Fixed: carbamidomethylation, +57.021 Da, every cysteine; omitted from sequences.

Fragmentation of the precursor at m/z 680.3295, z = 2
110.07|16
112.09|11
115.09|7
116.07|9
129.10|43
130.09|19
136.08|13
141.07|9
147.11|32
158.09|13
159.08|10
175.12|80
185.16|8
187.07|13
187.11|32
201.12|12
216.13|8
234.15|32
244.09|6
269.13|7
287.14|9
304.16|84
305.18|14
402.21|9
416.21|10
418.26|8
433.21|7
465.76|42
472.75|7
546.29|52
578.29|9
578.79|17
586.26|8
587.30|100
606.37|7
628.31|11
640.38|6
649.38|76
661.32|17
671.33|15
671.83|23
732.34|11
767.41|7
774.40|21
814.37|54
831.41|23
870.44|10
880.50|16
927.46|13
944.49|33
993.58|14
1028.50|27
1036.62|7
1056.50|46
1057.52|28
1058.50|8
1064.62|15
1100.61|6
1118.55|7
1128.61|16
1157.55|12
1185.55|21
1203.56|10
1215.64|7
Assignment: ADQDRLDLEER, 99%
Error: +1.3 ppm
Share of listed intensity explained: 54%
Residues the ladder does not order: A1-D2, Q3-D4
Labelled peaks: imm. R-NH3 (112.09), y1-NH3 (158.09), a2 (159.08), y1 (175.12), b2 (187.07), DQ internal (244.09), a3 (287.14), y2 (304.16), y3 (433.21), y7++ (465.76), y4 (546.29), y9-H2O++ (578.29), y9-NH3++ (578.79), b5 (586.26), y9++ (587.30), y5 (661.32), precursor-H2O++ (671.33), precursor-H2O++ isotope (671.83), y6 (774.40), b7 (814.37), b8 (927.46), y8-NH3 (1028.50), b9 (1056.50), a10 (1157.55), b10 (1185.55)

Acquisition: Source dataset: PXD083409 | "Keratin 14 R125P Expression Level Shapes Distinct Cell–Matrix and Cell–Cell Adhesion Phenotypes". Species of origin: Homo sapiens. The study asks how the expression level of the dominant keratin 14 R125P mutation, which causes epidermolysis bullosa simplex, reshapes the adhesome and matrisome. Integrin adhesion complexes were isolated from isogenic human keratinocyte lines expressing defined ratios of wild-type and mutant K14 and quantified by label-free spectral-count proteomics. Enzymatic digestion was performed using trypsin. Source instrument: Q Exactive HF.